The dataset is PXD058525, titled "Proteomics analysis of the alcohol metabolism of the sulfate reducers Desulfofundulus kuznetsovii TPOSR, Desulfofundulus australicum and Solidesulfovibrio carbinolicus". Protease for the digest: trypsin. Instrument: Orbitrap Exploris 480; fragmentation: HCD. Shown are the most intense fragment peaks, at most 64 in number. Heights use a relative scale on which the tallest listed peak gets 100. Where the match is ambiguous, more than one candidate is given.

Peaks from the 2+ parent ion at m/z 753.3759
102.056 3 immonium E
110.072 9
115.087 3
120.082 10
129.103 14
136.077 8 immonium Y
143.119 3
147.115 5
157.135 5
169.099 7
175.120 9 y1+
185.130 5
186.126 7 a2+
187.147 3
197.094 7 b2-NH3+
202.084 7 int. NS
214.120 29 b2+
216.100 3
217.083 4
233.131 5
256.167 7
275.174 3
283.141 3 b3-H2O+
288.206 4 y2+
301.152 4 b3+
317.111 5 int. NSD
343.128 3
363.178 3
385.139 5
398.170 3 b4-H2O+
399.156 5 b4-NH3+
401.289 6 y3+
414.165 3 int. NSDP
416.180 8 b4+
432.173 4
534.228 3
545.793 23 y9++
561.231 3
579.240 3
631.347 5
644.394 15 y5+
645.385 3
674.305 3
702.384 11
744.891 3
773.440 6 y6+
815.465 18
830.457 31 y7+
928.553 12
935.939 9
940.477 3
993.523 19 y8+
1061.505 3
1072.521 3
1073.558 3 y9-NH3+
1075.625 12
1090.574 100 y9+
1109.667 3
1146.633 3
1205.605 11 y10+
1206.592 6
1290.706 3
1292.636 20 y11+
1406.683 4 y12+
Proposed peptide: VNSDPYGEGWLIR
Confidence in the match: confident, 99%
Modified residues: none | Calculated monoisotopic mass: 1504.7310 Da | Explained intensity: 62% | Bonds covered: 11 of 12 | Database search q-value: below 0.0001 | Source protein: Glycine cleavage system H protein (gcvH, A0A4P6HLP6) | Residues: 88-100 | Neutral mass: 1504.737 Da
Likely also present: TDSGAFLLAENIGAK (2+), giving y1+ = 147.115; b2+ = 217.083; y3+ = 275.174; b5+ = 432.173; y6+ = 631.347; y7+ = 702.384; y8+ = 815.465; y9+ = 928.553; y10+ = 1075.625